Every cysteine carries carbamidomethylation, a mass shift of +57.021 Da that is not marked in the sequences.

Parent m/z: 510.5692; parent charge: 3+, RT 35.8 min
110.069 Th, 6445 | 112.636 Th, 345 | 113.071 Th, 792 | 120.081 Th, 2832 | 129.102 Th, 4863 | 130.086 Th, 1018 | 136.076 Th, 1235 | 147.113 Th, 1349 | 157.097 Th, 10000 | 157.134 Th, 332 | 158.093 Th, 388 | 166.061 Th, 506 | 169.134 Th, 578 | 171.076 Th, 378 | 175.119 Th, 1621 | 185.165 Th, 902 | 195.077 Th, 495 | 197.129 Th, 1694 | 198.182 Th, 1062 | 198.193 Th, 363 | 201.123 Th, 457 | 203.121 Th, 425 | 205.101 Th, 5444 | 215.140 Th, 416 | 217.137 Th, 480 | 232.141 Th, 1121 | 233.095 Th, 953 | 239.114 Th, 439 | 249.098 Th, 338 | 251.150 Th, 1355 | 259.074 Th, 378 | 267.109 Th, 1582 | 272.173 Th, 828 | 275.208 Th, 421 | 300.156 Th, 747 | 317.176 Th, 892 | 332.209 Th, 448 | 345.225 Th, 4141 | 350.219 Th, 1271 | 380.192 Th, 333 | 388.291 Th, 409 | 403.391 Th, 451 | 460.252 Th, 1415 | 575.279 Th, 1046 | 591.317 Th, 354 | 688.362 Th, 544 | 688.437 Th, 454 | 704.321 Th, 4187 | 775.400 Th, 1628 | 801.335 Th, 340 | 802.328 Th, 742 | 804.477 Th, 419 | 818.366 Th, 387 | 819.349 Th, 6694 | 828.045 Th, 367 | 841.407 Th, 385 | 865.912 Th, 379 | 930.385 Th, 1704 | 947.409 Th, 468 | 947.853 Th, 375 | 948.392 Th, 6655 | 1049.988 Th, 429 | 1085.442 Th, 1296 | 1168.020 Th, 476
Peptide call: TMVIHEN(+0.98)EDDLGR
Reliability: very high, 99%
Modified residues: deamidation on N7 | Monoisotopic mass: 1528.6828 Da | Mass error: +2.0 ppm | Matched intensity: 47%
Ions assigned:
110.069 Th, 6445 <?> | 112.636 Th, 345 <?> | 113.071 Th, 792 <?> | 120.081 Th, 2832 <?> | 129.102 Th, 4863 <?> | 130.086 Th, 1018 <?> | 136.076 Th, 1235 <?> | 147.113 Th, 1349 <?> | 157.097 Th, 10000 <?> | 157.134 Th, 332 <?> | 158.093 Th, 388 <y1-17> | 166.061 Th, 506 <?> | 169.134 Th, 578 <?> | 171.076 Th, 378 <?> | 175.119 Th, 1621 <y1> | 185.165 Th, 902 <?> | 195.077 Th, 495 <?> | 197.129 Th, 1694 <?> | 198.182 Th, 1062 <?> | 198.193 Th, 363 <?> | 201.123 Th, 457 <?> | 203.121 Th, 425 <?> | 205.101 Th, 5444 <a2> | 215.140 Th, 416 <?> | 217.137 Th, 480 <?> | 232.141 Th, 1121 <y2> | 233.095 Th, 953 <b2> | 239.114 Th, 439 <HE-28 internal> | 249.098 Th, 338 <HE-18 internal> | 251.150 Th, 1355 <IH internal> | 259.074 Th, 378 <?> | 267.109 Th, 1582 <HE internal> | 272.173 Th, 828 <?> | 275.208 Th, 421 <?> | 300.156 Th, 747 <?> | 317.176 Th, 892 <?> | 332.209 Th, 448 <?> | 345.225 Th, 4141 <y3> | 350.219 Th, 1271 <VIH internal> | 380.192 Th, 333 <IHE internal> | 388.291 Th, 409 <?> | 403.391 Th, 451 <?> | 460.252 Th, 1415 <y4> | 575.279 Th, 1046 <y5> | 591.317 Th, 354 <?> | 688.362 Th, 544 <?> | 688.437 Th, 454 <?> | 704.321 Th, 4187 <y6> | 775.400 Th, 1628 <?> | 801.335 Th, 340 <y7-18> | 802.328 Th, 742 <y7-17> | 804.477 Th, 419 <?> | 818.366 Th, 387 <?> | 819.349 Th, 6694 <y7> | 828.045 Th, 367 <?> | 841.407 Th, 385 <?> | 865.912 Th, 379 <?> | 930.385 Th, 1704 <y8-18> | 947.409 Th, 468 <?> | 947.853 Th, 375 <?> | 948.392 Th, 6655 <y8> | 1049.988 Th, 429 <?> | 1085.442 Th, 1296 <y9> | 1168.020 Th, 476 <?>

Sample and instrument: Sample species: Schistosoma mansoni. The protein sample was treated with trypsin for digestion.